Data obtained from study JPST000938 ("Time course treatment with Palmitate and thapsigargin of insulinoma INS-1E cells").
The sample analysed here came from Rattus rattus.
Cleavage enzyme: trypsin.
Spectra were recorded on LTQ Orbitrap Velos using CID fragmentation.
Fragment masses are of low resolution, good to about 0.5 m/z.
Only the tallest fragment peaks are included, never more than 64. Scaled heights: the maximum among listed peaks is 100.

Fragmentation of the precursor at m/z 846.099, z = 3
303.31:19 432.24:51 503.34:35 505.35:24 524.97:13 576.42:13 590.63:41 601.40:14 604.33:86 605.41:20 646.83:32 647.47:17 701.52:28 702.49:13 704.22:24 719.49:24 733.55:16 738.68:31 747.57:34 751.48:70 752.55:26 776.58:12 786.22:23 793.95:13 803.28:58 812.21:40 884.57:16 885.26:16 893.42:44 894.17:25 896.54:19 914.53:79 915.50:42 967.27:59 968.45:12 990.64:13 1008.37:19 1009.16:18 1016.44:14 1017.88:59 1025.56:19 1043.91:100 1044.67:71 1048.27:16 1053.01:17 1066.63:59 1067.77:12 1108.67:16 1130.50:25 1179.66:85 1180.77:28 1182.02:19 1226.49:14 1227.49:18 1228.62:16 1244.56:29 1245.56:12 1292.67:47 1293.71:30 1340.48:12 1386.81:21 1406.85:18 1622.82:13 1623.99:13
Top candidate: (+304.21)-TVTIW(+31.99)EIINSEYFTAEQR, probability 90%
PTMs: an iTRAQ 8-plex tag on the N-terminus and dioxidation on W5; Residues the ladder does not order: T1-V2, T3-I4, W5-E6, Q17-R18
Identified fragments: 303.31: y2 | 432.24: y3 | 503.34: y4 | 505.35: b2 | 604.33: y5 | 605.41: y5 13C | 701.52: b4-H2O | 702.49: b4-H2O 13C | 704.22: b9++ | 719.49: b4 | 738.68: b10-H2O++ | 747.57: b10++ | 751.48: y6 | 752.55: y6 13C | 812.21: b11++ | 884.57: b12-H2O++ | 893.42: b12++ | 896.54: y7-H2O | 914.53: y7 | 915.50: y7 13C | 967.27: b13++ | 1016.44: y16++ | 1017.88: b14++ | 1025.56: y8-H2O | 1053.01: b15++ | 1066.63: b6 | 1067.77: b6 13C | 1108.67: b16-H2O++ | 1130.50: y9 | 1179.66: b7 | 1180.77: b7 13C | 1244.56: y10 | 1245.56: y10 13C | 1292.67: b8 | 1293.71: b8 13C | 1406.85: b9 | 1622.82: b11 | 1623.99: b11 13C